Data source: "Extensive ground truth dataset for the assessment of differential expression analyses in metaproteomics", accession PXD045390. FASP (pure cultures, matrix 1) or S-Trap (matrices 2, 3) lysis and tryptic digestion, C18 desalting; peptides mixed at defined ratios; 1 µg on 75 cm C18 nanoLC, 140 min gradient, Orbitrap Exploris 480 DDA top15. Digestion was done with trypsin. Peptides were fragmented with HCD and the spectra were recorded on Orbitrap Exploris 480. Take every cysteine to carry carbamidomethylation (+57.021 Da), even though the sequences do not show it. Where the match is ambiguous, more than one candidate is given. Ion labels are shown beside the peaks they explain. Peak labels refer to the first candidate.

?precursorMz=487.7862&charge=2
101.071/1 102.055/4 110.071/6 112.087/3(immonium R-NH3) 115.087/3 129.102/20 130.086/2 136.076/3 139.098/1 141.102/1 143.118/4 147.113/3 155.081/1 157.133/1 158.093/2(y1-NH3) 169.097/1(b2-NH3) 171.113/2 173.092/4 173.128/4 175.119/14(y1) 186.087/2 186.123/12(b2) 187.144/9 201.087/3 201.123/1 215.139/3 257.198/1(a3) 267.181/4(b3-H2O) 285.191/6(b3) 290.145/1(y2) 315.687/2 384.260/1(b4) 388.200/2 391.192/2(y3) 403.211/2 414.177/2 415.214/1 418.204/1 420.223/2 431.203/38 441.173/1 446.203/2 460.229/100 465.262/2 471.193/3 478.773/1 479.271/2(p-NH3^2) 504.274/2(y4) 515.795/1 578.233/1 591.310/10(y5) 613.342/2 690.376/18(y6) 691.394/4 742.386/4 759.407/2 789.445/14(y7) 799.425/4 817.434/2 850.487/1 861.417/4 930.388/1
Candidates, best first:
  GKVVSLTDR (secure)
Modified residues: none
Calculated monoisotopic mass: 973.5556 Da
Intensity explained: 26%
Cleavages seen: 7 of 8
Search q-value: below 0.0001
Neutral mass: 973.558 Da
Residues whose order the peaks leave open: G1-K2